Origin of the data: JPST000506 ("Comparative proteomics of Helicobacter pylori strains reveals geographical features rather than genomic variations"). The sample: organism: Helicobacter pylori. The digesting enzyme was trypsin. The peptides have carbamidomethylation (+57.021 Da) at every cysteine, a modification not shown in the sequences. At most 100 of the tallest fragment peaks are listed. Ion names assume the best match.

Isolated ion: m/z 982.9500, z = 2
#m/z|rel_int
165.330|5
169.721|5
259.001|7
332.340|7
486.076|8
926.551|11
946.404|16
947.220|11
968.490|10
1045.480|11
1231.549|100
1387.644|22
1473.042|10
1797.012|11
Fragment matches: 946.404 -> y7, 1045.480 -> y8, 1231.549 -> y9, 1387.644 -> y11
Possible sequences: {"MGLFEGVWVCSFEEFK": "90%"}
Modified residues: only the fixed ones | Chemical formula: C92H129N19O25S2 | Calculated mass: 1963.8848 Da | Precursor error: +0.3 ppm | Share of listed intensity explained: 64% | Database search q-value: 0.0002 | Neutral mass: 1963.885 Da